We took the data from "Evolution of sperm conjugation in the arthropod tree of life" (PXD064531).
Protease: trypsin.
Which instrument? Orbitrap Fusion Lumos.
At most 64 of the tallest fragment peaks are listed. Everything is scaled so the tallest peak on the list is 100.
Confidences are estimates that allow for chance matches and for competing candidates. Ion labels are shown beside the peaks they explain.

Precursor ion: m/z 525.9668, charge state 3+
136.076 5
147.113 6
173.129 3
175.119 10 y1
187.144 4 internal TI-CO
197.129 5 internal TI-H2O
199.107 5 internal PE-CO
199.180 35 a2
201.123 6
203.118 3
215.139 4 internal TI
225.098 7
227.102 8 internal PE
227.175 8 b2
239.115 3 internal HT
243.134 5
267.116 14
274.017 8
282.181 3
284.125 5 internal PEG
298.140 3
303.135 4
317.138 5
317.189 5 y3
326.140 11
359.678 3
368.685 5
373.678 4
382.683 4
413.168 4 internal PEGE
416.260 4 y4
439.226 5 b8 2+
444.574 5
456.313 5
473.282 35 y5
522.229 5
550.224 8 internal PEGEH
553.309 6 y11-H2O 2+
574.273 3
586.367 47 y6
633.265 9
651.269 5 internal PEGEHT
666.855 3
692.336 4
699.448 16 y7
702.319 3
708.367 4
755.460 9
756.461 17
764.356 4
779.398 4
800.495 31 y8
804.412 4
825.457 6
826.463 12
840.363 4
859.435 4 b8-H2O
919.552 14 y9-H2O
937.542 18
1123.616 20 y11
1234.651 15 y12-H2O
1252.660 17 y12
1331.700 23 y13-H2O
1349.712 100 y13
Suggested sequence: LLPEGEHTILGVAAR
Reliability: 0.99
Elemental formula: C70H118N20O21; Calculated mass: 1574.8780 Da; Precursor mass error: +0.3 ppm; Explained intensity: 67%; Bond coverage: 10 of 14; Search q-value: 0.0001; Order not fixed by the main ion series: G5-H7